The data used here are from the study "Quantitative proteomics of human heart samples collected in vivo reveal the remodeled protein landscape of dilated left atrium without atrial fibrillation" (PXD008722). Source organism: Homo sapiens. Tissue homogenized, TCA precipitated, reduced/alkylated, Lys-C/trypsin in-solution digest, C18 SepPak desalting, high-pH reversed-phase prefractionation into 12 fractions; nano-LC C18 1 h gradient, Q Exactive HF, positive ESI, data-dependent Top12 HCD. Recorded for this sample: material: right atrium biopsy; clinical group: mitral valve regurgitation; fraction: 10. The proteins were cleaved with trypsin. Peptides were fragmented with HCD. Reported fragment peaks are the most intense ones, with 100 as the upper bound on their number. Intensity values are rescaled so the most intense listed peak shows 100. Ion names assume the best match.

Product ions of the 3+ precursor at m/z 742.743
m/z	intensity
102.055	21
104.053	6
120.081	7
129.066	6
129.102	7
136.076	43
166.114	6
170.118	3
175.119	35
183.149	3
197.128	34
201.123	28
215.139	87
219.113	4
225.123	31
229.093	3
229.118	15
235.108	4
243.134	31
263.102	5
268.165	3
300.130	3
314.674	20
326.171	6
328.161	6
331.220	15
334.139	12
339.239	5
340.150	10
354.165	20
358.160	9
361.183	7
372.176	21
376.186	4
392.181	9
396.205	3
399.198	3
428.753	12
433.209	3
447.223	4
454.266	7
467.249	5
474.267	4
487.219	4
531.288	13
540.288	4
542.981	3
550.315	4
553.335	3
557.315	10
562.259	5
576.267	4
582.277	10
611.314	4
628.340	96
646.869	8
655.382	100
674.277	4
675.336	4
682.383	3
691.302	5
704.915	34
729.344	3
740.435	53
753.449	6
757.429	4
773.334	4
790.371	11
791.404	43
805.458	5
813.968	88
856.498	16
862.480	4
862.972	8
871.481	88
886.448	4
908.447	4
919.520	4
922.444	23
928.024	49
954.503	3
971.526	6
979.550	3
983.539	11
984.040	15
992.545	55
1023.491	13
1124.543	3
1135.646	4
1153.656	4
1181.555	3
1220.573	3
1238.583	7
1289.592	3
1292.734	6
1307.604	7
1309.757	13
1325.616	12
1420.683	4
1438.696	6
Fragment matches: y1 +R 175.119, y2 +R 331.220, y2++ 166.114, y4 +PE 557.315, y6 +TV 757.429, y7 +V 856.498, y7++ 428.753, y8 +D 971.526, y9++ +K 550.315, y11 +PL 1309.757, y11++ 655.382, y12++ +V 704.915, y13++ +A 740.435, y14++ +F 813.968, y15++ +D 871.481, y16++ +L 928.024, y17++ +E 992.545, b2 +EI 243.134, b3 +E 372.176, y4-NH3 540.288, y8-NH3 954.503, y11-NH3 1292.734, y11-NH3++ 646.869, y14-NH3++ 805.458, y15-H2O++ 862.480, y15-NH3++ 862.972, y16-NH3++ 919.520, y17-H2O++ 983.539, y17-NH3++ 984.040, b2-H2O 225.123, b3-H2O 354.165, b4-H2O 467.249, b5-H2O 582.277, b6-H2O 729.344, a1 102.055, a2 215.139, VP internal 197.128, VT internal 201.123, FA internal 219.113, DF-CO internal 235.108, DF internal 263.102, AVP internal 268.165, VPE internal 326.171, DFA internal 334.139, PLK internal 339.239, ELD-H2O internal 340.150, ELD internal 358.160, LDF internal 376.186, DFAV internal 433.209, LDFA internal 447.223, PLKD internal 454.266, PLKDV internal 553.335, immonium F 120.081
Call: EIELDFAVPLKDVTVPERR, very high
Chemical formula: C100H164N26O31
Calculated mass: 2225.2056 Da
Bond coverage: 14 of 18
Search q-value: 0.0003
Organism: Homo sapiens
Neutral mass: 2225.207 Da
Order taken from the database: E1-I2, P9-L10, T14-V15, P16-E17
Probable co-eluting peptide: DLYANNVLSGGTTMYPGIADR (3+), giving b2 229.118, y3 361.183, b3 392.181, y4 474.267, y5 531.288, y6 628.340, b6 691.302, b7 790.371, y7 791.404, y8 922.444, y9 1023.491, y10 1124.543, y11 1181.555, y12 1238.583, y13 1325.616, y14 1438.696